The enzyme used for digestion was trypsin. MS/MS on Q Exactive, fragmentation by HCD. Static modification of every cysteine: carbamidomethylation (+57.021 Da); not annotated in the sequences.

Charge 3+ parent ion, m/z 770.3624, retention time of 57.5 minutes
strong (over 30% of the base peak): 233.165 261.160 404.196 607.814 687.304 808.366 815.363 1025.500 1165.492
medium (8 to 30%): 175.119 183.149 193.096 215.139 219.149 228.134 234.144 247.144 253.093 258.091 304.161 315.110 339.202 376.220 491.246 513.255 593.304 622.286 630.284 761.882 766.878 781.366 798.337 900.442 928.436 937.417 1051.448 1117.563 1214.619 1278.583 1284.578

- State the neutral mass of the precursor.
  The m/z less the proton mass (1.00728), all multiplied by 3, is 2308.065 Da.

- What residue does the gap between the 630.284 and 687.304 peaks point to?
  A gap of 57.020 fits glycine (G), residue mass 57.021.

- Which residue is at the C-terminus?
  Arginine (R)

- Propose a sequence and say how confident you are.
  - DHINLMGFAGNNPLQGPNDER	0.99

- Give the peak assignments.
  - y1, 175.119
- y2, 304.161
- y5, 630.284
- y6, 687.304
- y7, 815.363
- y9, 1025.500
- y9^2+, 513.255
- b2, 253.093
- b5, 593.304
- b7, 781.366
- b8, 928.436
- b12, 1284.578
- y7-NH3, 798.337
- a8, 900.442
- internal PLQ, 339.202

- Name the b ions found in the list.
  b2, b5, b7, b8 and b12.

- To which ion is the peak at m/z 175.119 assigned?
  Peak m/z 175.119 -> y1: the last residue (R), charge 1+.

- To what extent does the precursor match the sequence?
  Error in ppm: 0.0 (calculated m/z 770.3624).

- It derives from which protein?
  Purine nucleoside phosphorylase (PSYICH_LOCUS2166, A0A9P0CKA0), residues 174 to 194.